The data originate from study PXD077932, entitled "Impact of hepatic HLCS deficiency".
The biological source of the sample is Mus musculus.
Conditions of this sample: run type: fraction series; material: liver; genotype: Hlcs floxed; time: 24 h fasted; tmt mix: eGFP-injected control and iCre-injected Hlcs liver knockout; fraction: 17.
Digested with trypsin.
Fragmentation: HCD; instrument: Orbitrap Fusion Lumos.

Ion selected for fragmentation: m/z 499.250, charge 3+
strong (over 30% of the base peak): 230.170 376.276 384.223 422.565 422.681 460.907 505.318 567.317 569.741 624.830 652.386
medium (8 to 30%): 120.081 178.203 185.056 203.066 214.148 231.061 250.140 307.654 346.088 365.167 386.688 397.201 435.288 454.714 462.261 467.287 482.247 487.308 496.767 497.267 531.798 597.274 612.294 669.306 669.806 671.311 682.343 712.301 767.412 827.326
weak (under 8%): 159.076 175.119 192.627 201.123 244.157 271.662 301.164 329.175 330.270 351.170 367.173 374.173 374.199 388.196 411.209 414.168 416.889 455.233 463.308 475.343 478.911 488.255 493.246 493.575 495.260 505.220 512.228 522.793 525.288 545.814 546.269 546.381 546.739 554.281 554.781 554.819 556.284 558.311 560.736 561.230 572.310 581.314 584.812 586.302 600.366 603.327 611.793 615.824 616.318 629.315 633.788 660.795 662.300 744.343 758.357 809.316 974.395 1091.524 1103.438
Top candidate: DDDARRDFEK(+229.16), very high, 99%
Modifications: a TMT 6/10/11-plex tag on K10
Theoretical neutral mass: 1494.7266 Da
Share of listed intensity explained: 57%
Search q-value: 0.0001
Protein match: Tetratricopeptide repeat protein 36 (Ttc36, Q8VBW8)
Protein positions: 136-145
Organism: Mus musculus
Fragment annotation:
y1: 376.276
y2: 505.318
y3: 652.386
y4: 767.412
y5^2: 462.261
y7^3: 384.223
y8^3: 422.565
y9^3: 460.907
b2: 231.061
b3: 346.088
b6^2: 365.167
b7^2: 422.681
b9^2: 560.736
y2-H2O: 487.308
y2-H2O^2: 244.157
y6-NH3^2: 531.798
y7-NH3^2: 567.317
y8-NH3^2: 624.830
y9-NH3^2: 682.343
b6-NH3: 712.301
b7-NH3: 827.326
b7-NH3^2: 414.168
b8-NH3: 974.395
b9-NH3: 1103.438
a2: 203.066
p-H2O^3: 493.246
p-NH3^3: 493.575
imm F: 120.081
whole tag: 230.170